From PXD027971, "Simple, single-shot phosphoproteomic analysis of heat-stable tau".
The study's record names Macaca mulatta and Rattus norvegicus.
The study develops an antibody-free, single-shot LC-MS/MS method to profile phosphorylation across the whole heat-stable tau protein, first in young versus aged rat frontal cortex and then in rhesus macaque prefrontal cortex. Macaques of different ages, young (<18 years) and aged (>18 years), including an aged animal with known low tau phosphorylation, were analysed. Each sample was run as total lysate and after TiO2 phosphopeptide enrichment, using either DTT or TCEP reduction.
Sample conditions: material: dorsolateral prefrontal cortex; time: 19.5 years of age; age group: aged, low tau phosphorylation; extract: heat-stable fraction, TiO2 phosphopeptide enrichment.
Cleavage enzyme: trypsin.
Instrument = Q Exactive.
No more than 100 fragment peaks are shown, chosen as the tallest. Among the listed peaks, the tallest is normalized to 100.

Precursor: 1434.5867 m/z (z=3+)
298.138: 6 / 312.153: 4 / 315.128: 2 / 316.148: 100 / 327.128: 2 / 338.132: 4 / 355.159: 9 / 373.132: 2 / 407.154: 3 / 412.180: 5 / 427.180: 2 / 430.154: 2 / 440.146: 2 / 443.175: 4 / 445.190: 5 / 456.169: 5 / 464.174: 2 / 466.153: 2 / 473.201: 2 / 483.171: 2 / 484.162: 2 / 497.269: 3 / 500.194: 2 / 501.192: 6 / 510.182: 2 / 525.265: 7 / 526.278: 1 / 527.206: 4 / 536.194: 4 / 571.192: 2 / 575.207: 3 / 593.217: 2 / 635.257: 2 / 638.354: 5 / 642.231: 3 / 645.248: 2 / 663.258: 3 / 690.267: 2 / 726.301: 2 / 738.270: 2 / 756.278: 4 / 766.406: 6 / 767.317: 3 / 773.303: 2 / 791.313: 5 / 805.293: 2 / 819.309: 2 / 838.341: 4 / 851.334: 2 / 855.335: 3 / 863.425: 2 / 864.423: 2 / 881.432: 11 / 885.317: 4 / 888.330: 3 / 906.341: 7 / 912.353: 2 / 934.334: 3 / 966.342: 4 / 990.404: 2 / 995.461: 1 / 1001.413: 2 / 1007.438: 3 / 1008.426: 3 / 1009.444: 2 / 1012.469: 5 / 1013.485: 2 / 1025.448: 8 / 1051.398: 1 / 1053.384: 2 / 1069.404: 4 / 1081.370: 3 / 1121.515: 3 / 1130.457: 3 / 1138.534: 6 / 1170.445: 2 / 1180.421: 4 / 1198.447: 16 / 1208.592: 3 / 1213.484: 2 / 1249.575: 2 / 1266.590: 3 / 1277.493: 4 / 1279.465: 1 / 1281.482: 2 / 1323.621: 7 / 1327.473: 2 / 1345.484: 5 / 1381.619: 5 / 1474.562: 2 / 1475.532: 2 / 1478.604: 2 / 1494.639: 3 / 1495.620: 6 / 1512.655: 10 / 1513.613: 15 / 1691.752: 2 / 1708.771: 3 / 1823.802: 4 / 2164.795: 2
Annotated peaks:
mz,ion
316.15,y3
445.19,y4
851.33,y7
373.13,b3
430.15,b4
501.19,b5
726.30,b7
855.34,b8
1025.45,b10
1138.53,b11
1266.59,b12
1381.62,b13
1512.66,b14
1708.77,b16
1823.80,b17
298.14,y3-H2O
427.18,y4-H2O
484.16,b5-NH3
1007.44,b10-H2O
1008.43,b10-NH3
1121.52,b11-NH3
1249.58,b12-NH3
1494.64,b14-H2O
1495.62,b14-NH3
1691.75,b16-NH3
312.15,PVD internal
315.13,QEG internal
327.13,PDN internal
355.16,PQE internal
407.15,YQD internal
412.18,PQEG internal
440.15,YEM(+15.99) internal
443.18,PSEE internal
456.17,PDNE internal
464.17,GYQD internal
500.19,PSEEG internal
525.27,PQEGI internal
527.21,PDNEA internal
536.19,QDYE internal
663.26,PSEEGY internal
690.27,PDNEAY internal
Top candidate: NEEGAPQEGILQDMPVDPDNEAYEM(+15.99)PSEEGYQDYEPEA (prob. 0.90)
Theoretical neutral mass: 4300.7373 Da
Mass error: +0.2 ppm
Share of listed intensity explained: 56%
Bonds covered: 15 of 37
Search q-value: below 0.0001
Protein's organism: Macaca mulatta